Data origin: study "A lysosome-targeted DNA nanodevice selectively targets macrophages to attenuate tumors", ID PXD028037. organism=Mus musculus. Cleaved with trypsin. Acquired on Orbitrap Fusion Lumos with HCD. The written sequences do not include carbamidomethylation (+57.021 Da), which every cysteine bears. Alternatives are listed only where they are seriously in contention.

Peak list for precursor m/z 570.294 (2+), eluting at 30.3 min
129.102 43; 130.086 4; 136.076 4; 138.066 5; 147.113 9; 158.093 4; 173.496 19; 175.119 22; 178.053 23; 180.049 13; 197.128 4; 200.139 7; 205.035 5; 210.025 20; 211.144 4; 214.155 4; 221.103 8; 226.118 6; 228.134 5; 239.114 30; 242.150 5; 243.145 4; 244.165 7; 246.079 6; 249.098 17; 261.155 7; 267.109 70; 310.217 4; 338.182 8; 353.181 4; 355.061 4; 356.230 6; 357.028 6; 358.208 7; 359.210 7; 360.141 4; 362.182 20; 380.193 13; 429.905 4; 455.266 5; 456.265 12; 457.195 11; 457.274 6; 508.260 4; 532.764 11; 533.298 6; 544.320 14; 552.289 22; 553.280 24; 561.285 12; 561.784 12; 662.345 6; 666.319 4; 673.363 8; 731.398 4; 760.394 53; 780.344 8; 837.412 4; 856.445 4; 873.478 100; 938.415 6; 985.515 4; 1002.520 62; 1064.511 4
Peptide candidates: {"HEISELQQR": "99%"}
Calculated monoisotopic mass: 1138.5731 Da | Matched intensity: 54% | Bond coverage: 7 of 8 | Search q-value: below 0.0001 | Neutral mass: 1138.573 Da
Peak annotations:
| m/z | ion |
|---|---|
| 873.478 | y7 |
| 267.109 | b2 |
| 1002.520 | y8 |
| 760.394 | y6 |
| 239.114 | a2 |
| 175.119 | y1 |
| 362.182 | b3-H2O |
| 249.098 | b2-H2O |
| 544.320 | y4 |
| 380.193 | b3 |
| 561.784 | p-NH3++ |
| 561.285 | p-H2O++ |
| 673.363 | y5 |
| 242.150 | int. LQ |
| 856.445 | y7-NH3 |
| 837.412 | b7 |
| 214.155 | int. LQ-CO |
| 158.093 | y1-NH3 |